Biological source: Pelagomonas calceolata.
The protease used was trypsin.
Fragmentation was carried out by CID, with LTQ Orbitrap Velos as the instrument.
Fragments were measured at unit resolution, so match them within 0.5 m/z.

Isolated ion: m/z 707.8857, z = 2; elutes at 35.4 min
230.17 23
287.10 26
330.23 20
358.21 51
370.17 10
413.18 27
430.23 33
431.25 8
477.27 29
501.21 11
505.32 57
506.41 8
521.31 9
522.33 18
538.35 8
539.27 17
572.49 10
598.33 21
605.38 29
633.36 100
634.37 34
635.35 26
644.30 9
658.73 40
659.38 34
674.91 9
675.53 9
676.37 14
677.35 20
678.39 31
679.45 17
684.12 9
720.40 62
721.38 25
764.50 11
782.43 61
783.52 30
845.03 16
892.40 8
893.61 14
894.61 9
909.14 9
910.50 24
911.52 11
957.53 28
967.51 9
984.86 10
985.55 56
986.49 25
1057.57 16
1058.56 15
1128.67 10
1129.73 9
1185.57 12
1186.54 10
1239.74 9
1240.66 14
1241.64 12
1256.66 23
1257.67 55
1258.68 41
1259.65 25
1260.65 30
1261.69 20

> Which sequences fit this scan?
(+229.16)-GAFQSPPAPASR
Probability: 0.99

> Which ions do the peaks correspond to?
b1: 287.10
a2: 330.23
b2: 358.21
y4-NH3: 413.18
y4: 430.23
y4 isotope: 431.25
a3: 477.27
y5: 501.21
b3: 505.32
b3 isotope: 506.41
y6: 598.33
a4: 605.38
b4: 633.36
b4 isotope: 634.37
y7-H2O: 677.35
y7-NH3: 678.39
y7-NH3 isotope: 679.45
b5: 720.40
b5 isotope: 721.38
y8: 782.43
y8 isotope: 783.52
y9-H2O: 892.40
y9: 910.50
y9 isotope: 911.52
a8: 957.53
b8-H2O: 967.51
b8: 985.55
b8 isotope: 986.49
y10: 1057.57
y11: 1128.67
y11 isotope: 1129.73
b11: 1240.66
b11 isotope: 1241.64